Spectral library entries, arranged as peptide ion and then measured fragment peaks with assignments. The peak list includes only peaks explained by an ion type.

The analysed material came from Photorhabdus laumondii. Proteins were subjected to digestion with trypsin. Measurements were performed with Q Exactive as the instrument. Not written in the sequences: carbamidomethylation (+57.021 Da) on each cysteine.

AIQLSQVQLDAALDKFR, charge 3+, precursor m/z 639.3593
157.134/100 = a2
935.495/56 = y8
1176.638/50 = y10
1048.580/49 = y9
313.188/48 = b3
216.098/40 = int. SQ
745.902/40 = y13^2+
820.468/40 = y7
185.129/38 = b2
857.965/27 = y15-NH3^2+
214.155/26 = int. IQ-CO
802.445/26 = y14^2+
450.283/24 = y3
242.150/22 = int. IQ
1275.711/20 = y11
580.312/19 = y10-NH3^2+
678.396/19 = y5
565.311/18 = y4
749.437/18 = y6
588.823/17 = y10^2+
329.182/16 = int. QLS
311.172/15 = int. QLS-H2O
857.471/14 = y15-H2O^2+
693.878/14 = y12-NH3^2+
228.134/13 = int. QV
175.119/13 = y1
866.472/13 = y15^2+
1159.617/12 = y10-NH3
579.817/11 = y10-H2O^2+
702.387/10 = y12^2+
315.166/10 = int. SQV
1490.805/9 = y13
322.188/8 = y2
443.223/8 = int. SQVQ
524.794/7 = y9^2+
693.377/7 = y12-H2O^2+
457.241/6 = int. QLSQ
200.140/5 = int. QV-CO
428.256/5 = int. LSQV
P(correct): 0.99

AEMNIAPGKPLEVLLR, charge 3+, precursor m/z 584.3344
839.535/100 = y7
561.356/60 = y10^2+
201.087/42 = b2
596.875/42 = y11^2+
283.176/41 = int. PGK
1121.704/35 = y10
173.092/35 = a2
246.091/30 = int. MN
186.124/18 = int. GK
359.175/13 = int. MNI
228.135/12 = int. NI
155.082/11 = int. PG
200.139/10 = int. NI-CO
420.271/9 = y7^2+
354.214/9 = int. APGK
446.170/9 = b4
1024.653/9 = y9
775.958/9 = y14^2+
710.438/8 = y13^2+
629.400/8 = y5
299.171/7 = int. NIA
500.355/7 = y4
484.318/7 = y8^2+
141.102/7 = int. AP-CO
1192.742/7 = y11
175.119/7 = y1
169.097/6 = int. AP
653.416/6 = y12^2+
559.255/6 = b5
742.482/5 = y6
332.127/5 = b3
429.143/4 = b4-NH3
357.121/3 = int. EMN-H2O
430.212/3 = int. MNIA
375.134/3 = int. EMN
401.286/3 = y3
226.119/3 = int. APG
531.259/3 = a5
218.096/3 = int. MN-CO
157.134/3 = int. IA-CO
512.831/3 = y9^2+
542.230/3 = b5-NH3
183.150/3 = int. PL-CO
967.628/2 = y8
288.203/2 = y2
211.144/2 = int. PL
185.129/2 = int. IA
P(correct): 0.99

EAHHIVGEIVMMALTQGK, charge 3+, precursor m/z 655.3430
873.422/100 = b8
748.403/75 = y7
617.362/72 = y6
879.443/71 = y8
986.506/62 = b9
493.757/59 = b9^2+
437.215/57 = b8^2+
433.241/49 = y4
543.291/37 = b10^2+
546.326/36 = y5
1085.573/31 = b10
588.290/26 = b5
978.511/25 = y9
687.358/25 = b6
475.205/21 = b4
332.193/17 = y3
204.135/16 = y2
428.209/14 = b8-H2O^2+
855.405/13 = b8-H2O
315.166/13 = y3-NH3
608.809/10 = b11^2+
235.093/10 = int. MM-CO
314.182/9 = y3-H2O
334.125/9 = int. MMA
744.378/8 = b7
263.088/8 = int. MM
230.113/8 = int. TQ
968.491/8 = b9-H2O
187.071/8 = int. GE
447.209/8 = a4
669.347/8 = b6-H2O
1216.618/7 = b11
958.512/7 = a9
457.193/7 = b4-H2O
338.146/6 = b3
845.427/6 = a8
529.297/6 = y5-NH3
300.155/6 = int. GEI
570.279/6 = b5-H2O
203.085/6 = int. MA
560.296/6 = a5
484.752/5 = b9-H2O^2+
185.129/5 = int. AL
1067.570/4 = b10-H2O
P(correct): 0.99

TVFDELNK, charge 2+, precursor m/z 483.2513
173.129/100 = a2
765.378/35 = y6
201.124/22 = b2
261.156/12 = y2
129.103/10 = y1-H2O
120.081/9 = immonium F
392.145/9 = int. FDE
72.082/8 = immonium V
86.097/7 = immonium L/I
503.283/7 = y4
618.311/6 = y5
74.061/6 = a1
263.103/5 = int. FD
374.241/4 = y3
147.113/3 = y1
244.129/3 = y2-NH3
84.081/2 = immonium K-NH3
245.077/2 = int. DE
505.231/2 = int. FDEL
383.193/2 = y6^2+
485.273/2 = y4-H2O
748.355/2 = y6-NH3
358.162/2 = int. DEL
84.045/2 = immonium E-H2O
243.148/1 = y2-H2O
130.087/1 = y1-NH3
235.108/1 = int. FD-CO
P(correct): 0.99

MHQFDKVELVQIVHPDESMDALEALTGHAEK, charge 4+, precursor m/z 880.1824
1225.586/100 = b21^2+
955.485/92 = y9
826.442/91 = y8
642.321/77 = y6
755.405/60 = y7
1190.063/53 = b20^2+
793.711/49 = b20^3+
269.107/46 = b2
541.273/39 = y5
1282.622/33 = b22^2+ isotope
817.722/25 = b21^3+ isotope
1068.564/23 = y10
907.419/20 = y17^2+
1282.133/19 = b22^2+
397.166/17 = b3
937.473/16 = y9-H2O
976.453/15 = y18^2+ isotope
817.389/14 = b21^3+
614.314/14 = b10^2+
659.261/13 = b5
1567.832/13 = b13
852.947/12 = b14^2+
469.241/12 = y9-H2O^2+
484.254/12 = y4
243.133/12 = int. EL
975.948/11 = y18^2+
1067.027/11 = b18^2+
347.193/11 = y3
678.344/11 = b11^2+
734.884/11 = b12^2+
1058.521/10 = b18-NH3^2+
1139.606/9 = y11
1254.629/9 = y12
784.422/8 = b13^2+
534.790/8 = y10^2+
675.229/8 = int. PDESMD
1015.474/8 = b8
564.781/8 = b9^2+
1124.541/8 = b30^3+
1346.649/7 = b23^2+
1382.166/7 = b24^2+
1704.887/7 = b14
413.724/7 = y8^2+
1025.472/7 = y19^2+
1137.549/7 = y21-NH3^2+
1128.550/7 = b9
P(correct): 0.99

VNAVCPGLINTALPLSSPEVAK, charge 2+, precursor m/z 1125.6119
927.516/100 = y9
285.156/78 = b3
1706.975/69 = y17
1326.729/39 = y13
384.224/27 = b4
1439.814/26 = y14
543.315/25 = y5
445.186/24 = int. NAVC
853.988/23 = y17^2+
1040.600/23 = y10
214.119/22 = b2
1868.003/20 = y18 isotope
1111.636/17 = y11
934.004/17 = y18^2+
1867.008/16 = y18
356.229/14 = a4
1212.686/13 = y12
630.347/13 = y6
717.379/12 = y7
544.254/12 = b5
811.413/10 = b8
428.202/10 = int. AVCP
924.497/9 = b9
268.166/7 = int. PGL
381.251/7 = int. PGLI
1609.923/7 = y16
260.107/7 = int. VC
516.260/6 = a5
315.111/6 = int. CPG
495.294/6 = int. PGLIN
218.150/5 = y2
331.144/5 = int. AVC
1309.695/5 = y13-NH3
367.198/5 = b4-NH3
1552.893/4 = y15
1324.715/4 = b13 isotope
1323.714/4 = b13
527.231/4 = b5-NH3
P(correct): 0.99